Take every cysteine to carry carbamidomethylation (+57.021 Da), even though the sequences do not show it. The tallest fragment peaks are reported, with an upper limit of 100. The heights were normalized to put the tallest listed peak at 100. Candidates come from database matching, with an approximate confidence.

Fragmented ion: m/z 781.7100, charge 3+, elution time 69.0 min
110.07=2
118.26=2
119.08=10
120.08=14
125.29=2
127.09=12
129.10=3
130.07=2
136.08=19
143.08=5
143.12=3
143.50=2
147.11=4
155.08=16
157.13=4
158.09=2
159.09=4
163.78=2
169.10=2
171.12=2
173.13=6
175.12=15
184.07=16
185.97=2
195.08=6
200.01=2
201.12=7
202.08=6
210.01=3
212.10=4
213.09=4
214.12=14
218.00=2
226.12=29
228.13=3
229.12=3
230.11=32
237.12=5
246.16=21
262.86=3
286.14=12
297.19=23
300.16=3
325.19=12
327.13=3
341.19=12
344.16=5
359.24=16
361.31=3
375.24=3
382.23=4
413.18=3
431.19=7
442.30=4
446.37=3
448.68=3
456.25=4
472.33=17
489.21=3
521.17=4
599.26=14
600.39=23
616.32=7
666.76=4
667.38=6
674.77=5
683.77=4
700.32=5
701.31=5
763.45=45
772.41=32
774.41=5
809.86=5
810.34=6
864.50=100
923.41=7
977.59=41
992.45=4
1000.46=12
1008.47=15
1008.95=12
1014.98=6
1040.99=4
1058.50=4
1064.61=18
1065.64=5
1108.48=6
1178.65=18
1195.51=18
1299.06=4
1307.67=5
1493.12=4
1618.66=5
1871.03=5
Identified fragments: 175.12: y1+, 246.16: y2+, 359.24: y3+, 472.33: y4+, 763.45: y6+, 382.23: y6++, 864.50: y7+, 977.59: y8+, 1064.61: y9+, 1178.65: y10+, 230.11: b2+, 344.16: b3+, 431.19: b4+, 158.09: y1-NH3+, 1307.67: y11-H2O+, 212.10: b2-H2O+, 213.09: b2-NH3+, 327.13: b3-NH3+, 413.18: b4-H2O+, 599.26: b5-H2O+, 173.13: int SL-CO, 184.07: int NS-H2O, 201.12: int SL, 202.08: int NS, 489.21: int NSWT, 136.08: immonium Y, 159.09: immonium W
Matches:
1) TQNSWTQDGM(ox)NSLTYQLLAR, probability 0.99
PTMs: oxidation on M10 | Calculated mass: 2342.0961 Da | Mass error: +5.1 ppm | Intensity explained: 48% | Cleavages seen: 12 of 19 | Taxon: Homo sapiens | Precursor neutral mass: 2342.108 Da | Order not fixed by the main ion series: T1-Q2, W5-M10, Y15-Q16

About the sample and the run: The sample was prepared from Homo sapiens. Digestion enzyme: trypsin. Fragmentation = HCD.